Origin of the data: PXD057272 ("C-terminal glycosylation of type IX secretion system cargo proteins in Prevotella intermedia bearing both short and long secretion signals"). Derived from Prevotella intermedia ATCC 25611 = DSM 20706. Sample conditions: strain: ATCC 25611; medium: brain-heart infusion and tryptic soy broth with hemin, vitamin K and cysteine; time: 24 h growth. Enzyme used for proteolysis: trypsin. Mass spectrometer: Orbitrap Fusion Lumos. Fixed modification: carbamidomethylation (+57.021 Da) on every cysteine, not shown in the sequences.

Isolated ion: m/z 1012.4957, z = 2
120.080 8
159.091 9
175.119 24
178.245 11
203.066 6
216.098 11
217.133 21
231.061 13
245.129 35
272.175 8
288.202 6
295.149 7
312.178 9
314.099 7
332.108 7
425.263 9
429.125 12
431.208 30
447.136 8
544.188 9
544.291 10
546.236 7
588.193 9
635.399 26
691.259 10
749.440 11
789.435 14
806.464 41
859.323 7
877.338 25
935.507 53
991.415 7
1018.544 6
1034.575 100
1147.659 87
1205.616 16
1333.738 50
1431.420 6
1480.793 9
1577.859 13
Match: DDTDPFWIVEGNPLLHR [very high]
Modifications: none; Elemental formula: C92H134N24O28; Bonds covered: 14 of 16; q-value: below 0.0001; Order taken from the database: P13-L14
Explained peaks: 1034.58 y9+; 1147.66 y10+; 935.51 y8+; 1333.74 y11+; 806.46 y7+; 245.13 PF internal; 431.21 PFW internal; 635.40 y5+; 877.34 b7+; 175.12 y1+; 217.13 PF-CO internal; 789.44 y13++; 1577.86 y13+; 231.06 b2+; 429.13 b4-H2O+; 749.44 y6+; 544.29 PFWI internal; 691.26 b6+; 159.09 immonium W; 544.19 b5+; 425.26 y3+; 312.18 y2+; 447.14 b4+; 120.08 immonium F; 546.24 DPFW internal; 332.11 b3+; 314.10 b3-H2O+; 859.32 b7-H2O+; 295.15 y2-NH3+; 203.07 a2+